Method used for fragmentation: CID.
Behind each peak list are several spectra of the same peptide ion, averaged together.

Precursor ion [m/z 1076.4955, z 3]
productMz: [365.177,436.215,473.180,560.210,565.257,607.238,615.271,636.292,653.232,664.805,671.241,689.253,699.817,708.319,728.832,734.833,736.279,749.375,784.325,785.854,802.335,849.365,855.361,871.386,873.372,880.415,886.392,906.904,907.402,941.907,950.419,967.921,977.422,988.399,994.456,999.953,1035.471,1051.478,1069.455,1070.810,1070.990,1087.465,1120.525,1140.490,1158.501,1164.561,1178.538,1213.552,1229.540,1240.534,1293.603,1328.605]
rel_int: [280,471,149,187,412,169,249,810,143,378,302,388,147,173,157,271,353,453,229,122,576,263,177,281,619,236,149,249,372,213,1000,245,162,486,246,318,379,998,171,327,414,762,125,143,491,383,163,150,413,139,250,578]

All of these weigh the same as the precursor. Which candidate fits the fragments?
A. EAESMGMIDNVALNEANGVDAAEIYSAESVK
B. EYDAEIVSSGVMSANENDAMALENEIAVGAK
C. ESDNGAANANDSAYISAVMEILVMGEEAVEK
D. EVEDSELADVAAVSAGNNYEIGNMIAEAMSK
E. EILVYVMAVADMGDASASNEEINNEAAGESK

D. Matched b and y ions by option: 2 for A, 3 for B, 0 for C, 30 for D and 0 for E.

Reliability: high
Ion assignments:
y3	365.177
y4	436.215
y5	565.257
y6	636.292
y7	749.375
y8	880.415
y9	994.456
y10	1051.478
y11	1164.561
y12	1293.603
y13^2	728.832
y14^2	785.854
y16^2	871.386
y17^2	906.904
y18^2	950.419
y19^2	999.953
y20^2	1035.471
y21^2	1070.990
y22^2	1120.525
y24^2	1213.552
b4	473.180
b5	560.210
b6	689.253
b7	802.335
b8	873.372
b9	988.399
b10	1087.465
b11	1158.501
b12	1229.540
b13	1328.605
y9-NH3	977.422
y18-NH3^2	941.907
b6-H2O	671.241
b7-H2O	784.325
b8-H2O	855.361
b10-H2O	1069.455
b11-H2O	1140.490
precursor-NH3^3	1070.810
y17^2+i	907.402